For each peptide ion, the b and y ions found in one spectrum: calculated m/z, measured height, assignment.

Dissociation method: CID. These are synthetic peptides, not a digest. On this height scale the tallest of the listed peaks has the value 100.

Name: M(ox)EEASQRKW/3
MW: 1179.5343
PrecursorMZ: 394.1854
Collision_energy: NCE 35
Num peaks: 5
352.696 15 y5++
388.214 77 y6++
452.735 100 y7++
489.293 8 y3
517.257 38 y8++

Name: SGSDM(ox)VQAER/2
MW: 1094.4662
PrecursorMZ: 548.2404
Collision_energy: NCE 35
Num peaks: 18
175.119 11 y1
232.093 6 b3
304.162 26 y2
347.120 16 b4
375.199 97 y3
432.698 10 y7++
476.214 55 y8++
494.155 13 b5
503.257 100 y4
504.724 38 y9++
593.224 30 b6
602.326 47 y5
721.282 31 b7
749.361 51 y6
792.319 11 b8
864.388 23 y7
921.362 17 b9
951.420 6 y8

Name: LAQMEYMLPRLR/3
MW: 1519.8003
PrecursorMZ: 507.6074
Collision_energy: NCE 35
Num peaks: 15
175.119 2 y1
185.128 6 b2
271.182 2 y4++
313.187 5 b3
327.724 8 y5++
393.244 6 y6++
444.304 3 y3
474.776 10 y7++
539.297 13 y8++
573.270 2 b5
604.818 31 y9++
617.310 2 b10++
668.847 100 y10++
704.365 29 y11++
867.374 1 b7

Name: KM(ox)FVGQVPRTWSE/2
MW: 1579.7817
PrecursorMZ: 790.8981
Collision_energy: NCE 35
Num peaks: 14
522.219 6 y4
673.856 17 b11++
678.321 11 y5
707.354 11 b6
717.372 33 b12++
726.851 28 y12++
775.373 100 y6
806.423 17 b7
874.442 22 y7
1002.500 11 y8
1059.577 67 b9
1158.590 22 y10
1305.659 39 y11
1452.694 17 y12

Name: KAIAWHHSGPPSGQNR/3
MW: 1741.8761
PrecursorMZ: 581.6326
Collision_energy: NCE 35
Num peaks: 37
175.119 2 y1
200.139 1 b2
313.223 2 b3
329.667 4 y6++
354.203 1 b6++
378.193 35 y7++
384.261 5 b4
406.704 2 y8++
417.220 1 y3
422.732 15 b7++
450.220 6 y9++
466.248 19 b8++
474.242 7 y4
494.759 17 b9++
518.750 21 y10++
543.286 14 b10++
561.274 14 y5
570.340 34 b5
587.279 7 y11++
591.812 2 b11++
635.328 2 b12++
658.327 26 y6
680.319 20 y12++
707.399 28 b6
715.837 46 y13++
727.868 2 b14++
755.379 22 y7
772.379 66 y14++
784.889 4 b15++
807.898 100 y15++
812.401 34 y8
844.458 10 b7
899.433 35 y9
931.490 2 b8
988.511 8 b9
1036.492 6 y10
1173.551 1 y11

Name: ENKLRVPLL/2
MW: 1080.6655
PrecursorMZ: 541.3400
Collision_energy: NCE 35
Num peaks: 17
243.140 3 b4++
244.093 5 b2
245.186 6 y2
342.239 52 y3
372.188 3 b3
419.797 52 y7++
441.307 23 y4
475.793 69 b8++
476.819 100 y8++
485.272 15 b4
597.408 40 y5
641.373 13 b5
710.492 63 y6
740.441 56 b6
837.494 3 b7
838.587 16 y7
950.578 6 b8

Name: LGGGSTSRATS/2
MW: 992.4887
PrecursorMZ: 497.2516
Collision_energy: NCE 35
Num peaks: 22
171.113 8 b2
207.098 4 y2
228.134 3 b3
285.156 8 b4
311.661 1 y6++
372.188 11 b5
394.206 15 b9++
412.199 18 y9++
434.236 11 y4
440.710 21 y10++
444.730 100 b10++
473.235 10 b6
521.268 37 y5
560.267 3 b7
622.315 47 y6
709.348 19 y7
716.369 15 b8
766.369 11 y8
787.406 27 b9
823.390 27 y9
880.412 19 y10
888.453 4 b10

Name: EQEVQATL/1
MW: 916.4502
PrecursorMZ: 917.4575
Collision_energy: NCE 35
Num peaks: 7
387.151 5 b3
432.245 17 y4
486.219 8 b4
531.314 6 y5
614.278 21 b5
685.315 84 b6
786.363 100 b7

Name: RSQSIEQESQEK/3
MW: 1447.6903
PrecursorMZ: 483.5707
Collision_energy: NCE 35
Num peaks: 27
147.113 4 y1
230.119 9 b4++
244.140 15 b2
276.155 16 y2
286.661 61 b5++
310.648 8 y5++
351.182 100 b6++
372.199 18 b3
374.677 66 y6++
404.214 15 y3
415.212 51 b7++
439.199 58 y7++
459.231 51 b4
491.246 84 y4
495.741 4 y8++
523.249 15 b9++
539.257 7 y9++
572.315 97 b5
587.278 24 b10++
603.286 9 y10++
620.289 71 y5
651.800 40 b11++
701.358 51 b6
748.347 88 y6
829.416 10 b7
877.390 67 y7
958.459 2 b8

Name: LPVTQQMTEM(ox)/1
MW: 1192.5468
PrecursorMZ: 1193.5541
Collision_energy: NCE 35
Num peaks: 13
396.144 2 y3
411.260 3 b4
527.184 7 y4
539.319 25 b5
655.243 21 y5
667.377 54 b6
783.301 10 y6
798.418 39 b7
884.349 35 y7
899.466 20 b8
983.417 8 y8
1028.508 100 b9
1080.470 21 y9

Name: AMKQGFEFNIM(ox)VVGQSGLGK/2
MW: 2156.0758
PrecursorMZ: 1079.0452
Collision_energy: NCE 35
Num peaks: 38
374.240 11 y4
459.238 16 b4
461.272 32 y5
516.260 5 b5
589.330 5 y6
646.352 100 y7
663.328 11 b6
683.363 5 y13++
745.420 58 y8
784.884 58 b14++
792.371 37 b7
821.419 11 y15++
844.489 32 y9
848.913 11 b15++
849.930 11 y16++
892.429 11 b16++
913.959 32 y17++
920.940 11 b17++
939.439 26 b8
977.482 47 b18++
991.524 58 y10
1005.992 21 b19++
1043.527 26 y19++
1053.482 37 b9
1104.608 16 y11
1166.566 32 b10
1218.651 26 y12
1313.602 5 b11
1365.719 42 y13
1412.670 16 b12
1494.762 32 y14
1511.739 58 b13
1568.760 11 b14
1641.830 11 y15
1696.819 11 b15
1698.852 32 y16
1826.911 5 y17
1955.005 5 y18